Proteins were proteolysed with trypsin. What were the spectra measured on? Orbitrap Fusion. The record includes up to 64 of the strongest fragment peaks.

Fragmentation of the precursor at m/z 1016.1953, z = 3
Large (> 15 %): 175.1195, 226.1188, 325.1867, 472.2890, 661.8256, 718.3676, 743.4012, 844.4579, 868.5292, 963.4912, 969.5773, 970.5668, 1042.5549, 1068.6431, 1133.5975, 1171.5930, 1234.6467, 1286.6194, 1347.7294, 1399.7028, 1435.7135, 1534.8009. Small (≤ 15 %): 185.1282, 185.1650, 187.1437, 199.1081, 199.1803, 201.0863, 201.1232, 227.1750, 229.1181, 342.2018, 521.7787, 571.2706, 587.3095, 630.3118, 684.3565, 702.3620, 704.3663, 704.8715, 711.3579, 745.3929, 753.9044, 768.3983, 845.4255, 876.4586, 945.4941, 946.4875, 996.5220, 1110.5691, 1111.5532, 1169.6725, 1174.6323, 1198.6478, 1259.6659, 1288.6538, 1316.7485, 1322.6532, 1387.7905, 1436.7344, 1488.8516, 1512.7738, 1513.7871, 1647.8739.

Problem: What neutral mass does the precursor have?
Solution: Using (m/z − 1.00728) × 3, the mass is 3045.564 Da.

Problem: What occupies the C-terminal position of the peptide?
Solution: Arginine (R).

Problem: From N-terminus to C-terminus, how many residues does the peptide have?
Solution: Length: 28 residues.

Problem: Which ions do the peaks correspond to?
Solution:
ion	m/z
y1	175.1195
internal AL	185.1282
internal PT	199.1081
internal LI-CO	199.1803
b2	201.1232
internal LI	227.1750
internal DL	229.1181
internal ILD	342.2018
y4	472.2890
y10^2+	521.7787
internal PTTGVD	571.2706
y5	587.3095
b12^2+	661.8256
b13^2+	718.3676
y7	743.4012
b7	745.3929
y8	844.4579
y9	945.4941
y10	1042.5549
b10	1110.5691
y11	1171.5930
y23-H2O^2+	1234.6467
y12	1286.6194
b12	1322.6532
y13	1399.7028
b13	1435.7135
b27^2+	1436.7344
y14	1512.7738
y14 isotope	1513.7871
b14	1534.8009
b15	1647.8739

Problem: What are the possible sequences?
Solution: LSLC(+57.02)SALIHDPDLVILDEPTTGVDPLSR
Estimated confidence: near certain, 99%
Other contenders: nothing close

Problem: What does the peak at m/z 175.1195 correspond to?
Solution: Ion: y1. m/z: 175.1195. Corresponds to the last residue (R), charge 1+.